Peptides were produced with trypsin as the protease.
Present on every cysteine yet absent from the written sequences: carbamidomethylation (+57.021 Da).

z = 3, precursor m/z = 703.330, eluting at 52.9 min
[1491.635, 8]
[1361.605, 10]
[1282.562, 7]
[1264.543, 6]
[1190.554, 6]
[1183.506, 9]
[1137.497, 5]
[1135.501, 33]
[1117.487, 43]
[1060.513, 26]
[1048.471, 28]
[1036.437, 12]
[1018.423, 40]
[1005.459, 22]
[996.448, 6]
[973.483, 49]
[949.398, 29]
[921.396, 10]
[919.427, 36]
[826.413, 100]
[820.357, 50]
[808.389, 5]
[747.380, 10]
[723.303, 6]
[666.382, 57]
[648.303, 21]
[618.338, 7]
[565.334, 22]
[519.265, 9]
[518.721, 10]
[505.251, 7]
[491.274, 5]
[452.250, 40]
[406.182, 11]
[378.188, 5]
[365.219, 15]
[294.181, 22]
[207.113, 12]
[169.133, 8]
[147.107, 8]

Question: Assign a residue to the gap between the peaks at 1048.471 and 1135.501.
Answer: That is a gap of 87.030, so it matches serine (S) (residue mass 87.032).

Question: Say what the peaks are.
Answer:
y2 +FK: 294.181
y3 +A: 365.219
y4 +S: 452.250
y5 +L: 565.334
y6 +T: 666.382
y7 +C: 826.413
y8 +F: 973.483
y9 +S: 1060.513
y12 +GDE: 1361.605
b5: 505.251
b6 +L: 618.338
b7 +E: 747.380
b9 +GD: 919.427
b10 +E: 1048.471
b11 +S: 1135.501
b12 +F: 1282.562
y18-NH3^2: 996.448
b11-H2O: 1117.487
b15-NH3^2: 820.357
a2: 169.133
int PGNH: 406.182
int PGNHL: 519.265

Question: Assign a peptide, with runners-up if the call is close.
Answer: VPGNHLEGDESFCTLSAFK
Estimated confidence: 99%

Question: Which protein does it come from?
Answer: 3-phytase (SMACR_08881, A0A8S9A3P7), residues 482 to 500.

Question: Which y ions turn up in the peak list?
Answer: y2, y3, y4, y5, y6, y7, y8, y9 and y12.

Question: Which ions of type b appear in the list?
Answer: b5, b6, b7, b9, b10, b11 and b12.

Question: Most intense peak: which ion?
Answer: m/z 826.413 is labelled y7, which refers to the last 7 residues (CTLSAFK), charge 1+.